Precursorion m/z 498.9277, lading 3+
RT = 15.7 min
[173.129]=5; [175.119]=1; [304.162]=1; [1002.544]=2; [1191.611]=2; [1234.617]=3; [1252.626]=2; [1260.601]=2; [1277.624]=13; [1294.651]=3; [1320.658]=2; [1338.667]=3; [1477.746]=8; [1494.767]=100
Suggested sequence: SIYERKEREER
Est. probability: 0.90
Runners-up: nothing close
Formula: C62H103N21O22 | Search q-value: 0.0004 | Protein match: Transmembrane channel-like protein 6 (TMC6, Q7Z403) | Position in protein: 773-783 | Precursor neutral mass: 1493.761 Da | Order not fixed by the main ion series: S1-I2, Y3-E4, R5-E9
Peak assignments:
[173.129]=5 = a2; [175.119]=1 = y1; [304.162]=1 = y2; [1002.544]=2 = y7; [1191.611]=2 = b9; [1234.617]=3 = ?; [1252.626]=2 = ?; [1260.601]=2 = ?; [1277.624]=13 = y9-NH3; [1294.651]=3 = y9; [1320.658]=2 = b10; [1338.667]=3 = ?; [1477.746]=8 = ?; [1494.767]=100 = parent

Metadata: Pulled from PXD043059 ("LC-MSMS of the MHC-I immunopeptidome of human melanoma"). organism=Homo sapiens. Sample details: extract: MHC class I immunoprecipitated peptides. There was no protease digestion in this experiment. Which instrument? orbitrap.